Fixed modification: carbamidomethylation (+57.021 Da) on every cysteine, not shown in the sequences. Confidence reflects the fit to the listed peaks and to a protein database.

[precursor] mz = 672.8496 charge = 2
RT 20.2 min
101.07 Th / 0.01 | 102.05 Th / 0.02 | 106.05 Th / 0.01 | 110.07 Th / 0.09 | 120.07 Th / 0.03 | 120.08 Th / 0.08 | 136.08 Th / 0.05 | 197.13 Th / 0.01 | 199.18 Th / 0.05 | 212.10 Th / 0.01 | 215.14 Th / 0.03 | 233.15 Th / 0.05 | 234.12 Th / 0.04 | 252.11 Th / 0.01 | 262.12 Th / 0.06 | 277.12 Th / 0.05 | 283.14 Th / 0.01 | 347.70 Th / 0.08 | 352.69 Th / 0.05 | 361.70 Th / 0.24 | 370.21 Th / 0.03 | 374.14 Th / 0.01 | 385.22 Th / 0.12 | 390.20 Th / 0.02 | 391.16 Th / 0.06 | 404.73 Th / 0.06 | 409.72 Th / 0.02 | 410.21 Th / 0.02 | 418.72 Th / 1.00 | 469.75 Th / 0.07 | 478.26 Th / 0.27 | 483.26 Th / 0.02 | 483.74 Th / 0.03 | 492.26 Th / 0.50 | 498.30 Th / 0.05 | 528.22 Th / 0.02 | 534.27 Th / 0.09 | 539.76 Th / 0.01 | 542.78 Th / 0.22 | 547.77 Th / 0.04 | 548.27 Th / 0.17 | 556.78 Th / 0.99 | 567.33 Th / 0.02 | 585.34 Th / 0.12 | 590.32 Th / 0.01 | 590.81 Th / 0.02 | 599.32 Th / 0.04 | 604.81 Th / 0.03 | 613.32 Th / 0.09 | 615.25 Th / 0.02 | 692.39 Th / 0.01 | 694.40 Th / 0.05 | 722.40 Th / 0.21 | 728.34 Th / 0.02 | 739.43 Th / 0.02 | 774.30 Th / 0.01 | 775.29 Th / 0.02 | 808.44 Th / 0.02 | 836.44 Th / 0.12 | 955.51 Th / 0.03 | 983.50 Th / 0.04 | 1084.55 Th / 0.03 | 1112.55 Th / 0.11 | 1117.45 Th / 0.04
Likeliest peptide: RLDISHNFEIT
Estimated confidence: 99%
Mods: none
Formula: C59H93N17O19
Monoisotopic mass: 1343.6834 Da
Precursor error: +1.0 ppm
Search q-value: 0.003
Protein match: Protein DIA2 (DIA2, Q08496)
Organism: Saccharomyces cerevisiae
Observed mass: 1343.685 Da
Cleavage: one end was not made by the enzyme
Stretches of unproven order: R1-D3
Peak identities:
102.05  y1-H2O
110.07  immonium H
120.07  y1
120.08  immonium F
215.14  y2-H2O
233.15  y2
234.12  internal NF-CO
252.11  internal HN
262.12  internal NF
277.12  internal FE
352.69  b6-H2O++
361.70  b6++
385.22  b3
390.20  internal FEI
391.16  internal NFE
409.72  b7-H2O++
410.21  b7-NH3++
418.72  b7++
483.74  b8-NH3++
492.26  b8++
498.30  b4
528.22  internal HNFE
547.77  b9-H2O++
548.27  b9-NH3++
556.78  b9++
567.33  b5-H2O
585.34  b5
604.81  b10-NH3++
613.32  b10++
694.40  a6
722.40  b6
808.44  a7
836.44  b7
955.51  a8
983.50  b8
1084.55  a9
1112.55  b9

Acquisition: The specimen is from Saccharomyces cerevisiae. Recorded for this sample: strain: W303 background; material: cell extract immunoprecipitate; time: mid S-phase; extract: IgG immunoprecipitation, gel lane cut into 40 slices. Proteolysis: trypsin. Note that the instrument was Orbitrap Exploris 480.